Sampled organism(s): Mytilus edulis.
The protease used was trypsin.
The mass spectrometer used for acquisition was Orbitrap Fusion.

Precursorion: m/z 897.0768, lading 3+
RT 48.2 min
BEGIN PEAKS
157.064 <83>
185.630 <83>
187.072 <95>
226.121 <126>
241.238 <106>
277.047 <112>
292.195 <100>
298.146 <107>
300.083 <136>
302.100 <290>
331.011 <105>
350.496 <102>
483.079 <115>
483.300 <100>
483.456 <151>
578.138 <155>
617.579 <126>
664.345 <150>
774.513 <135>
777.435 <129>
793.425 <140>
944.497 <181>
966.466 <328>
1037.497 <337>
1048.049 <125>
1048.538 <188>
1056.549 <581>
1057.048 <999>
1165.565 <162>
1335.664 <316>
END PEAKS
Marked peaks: 187.072: b2, 226.121: int PQ, 277.047: int DC[+58.0055], 302.100: b3, 578.138: b5, 664.345: int PQTSLH, 966.466: y9, 1037.497: y10, 1048.049: y20-NH3^2, 1056.549: y20^2, 1057.048: y20^2 iso1, 1165.565: y11, 1335.664: y13
Top hit: ADDC[+58.0055]DPQTSLHIGLQAGSNQFASQK (prob. 0.90)
PTMs: carboxymethylation on C4 | Bond coverage: 7 of 24 | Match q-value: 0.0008 | From protein: Transgelin (MEDL_50287, A0A8S3UAI8) | Observed mass: 2688.209 Da | Order not shown by the fragments: A1-D2, C4-D5, P6-I12, G13-L14, G17-K25